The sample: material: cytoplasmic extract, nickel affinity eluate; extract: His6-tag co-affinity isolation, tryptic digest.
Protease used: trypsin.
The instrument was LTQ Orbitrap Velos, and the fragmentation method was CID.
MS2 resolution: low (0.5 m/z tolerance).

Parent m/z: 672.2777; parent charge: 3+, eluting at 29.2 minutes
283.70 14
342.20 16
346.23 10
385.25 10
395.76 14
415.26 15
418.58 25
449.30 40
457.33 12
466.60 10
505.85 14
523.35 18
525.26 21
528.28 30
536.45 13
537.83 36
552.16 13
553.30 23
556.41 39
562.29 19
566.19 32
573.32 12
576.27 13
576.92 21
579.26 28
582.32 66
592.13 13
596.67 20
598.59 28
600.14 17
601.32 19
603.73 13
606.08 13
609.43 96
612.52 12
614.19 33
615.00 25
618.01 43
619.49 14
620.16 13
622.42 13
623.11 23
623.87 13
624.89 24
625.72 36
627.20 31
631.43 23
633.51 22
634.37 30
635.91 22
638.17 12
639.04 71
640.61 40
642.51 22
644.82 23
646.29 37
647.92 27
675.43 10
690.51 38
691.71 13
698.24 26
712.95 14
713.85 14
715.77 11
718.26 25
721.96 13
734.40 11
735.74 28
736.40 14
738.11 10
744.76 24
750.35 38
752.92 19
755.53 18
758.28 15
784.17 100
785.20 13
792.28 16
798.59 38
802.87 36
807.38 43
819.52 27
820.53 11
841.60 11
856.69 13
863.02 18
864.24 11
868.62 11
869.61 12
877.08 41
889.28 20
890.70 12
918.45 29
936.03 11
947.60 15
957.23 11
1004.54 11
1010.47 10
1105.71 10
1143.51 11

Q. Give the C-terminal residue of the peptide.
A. It is lysine (K).

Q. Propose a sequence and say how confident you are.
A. M(+15.99)DWPHDPDGEEGSEGGRK - 0.99

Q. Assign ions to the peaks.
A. y15^2+ 784.17 | y12^2+ 609.43 | y16^2+ 877.08 | b3 449.30 | y7 690.51 | b6 798.59 | y14^2+ or b13^2+ 735.74 | y8 819.52 | y6 633.51 | b8^2+ 505.85 | y8 iso1 820.53 | b8 1010.47

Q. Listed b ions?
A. b3, b6 and b8.

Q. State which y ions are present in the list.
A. y6, y7, y8, y12, y15 and y16.

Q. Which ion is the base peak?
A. m/z 784.17 is identified as y15^2+, representing the last 15 residues (PHDPDGEEGSEGGRK), charge 2+.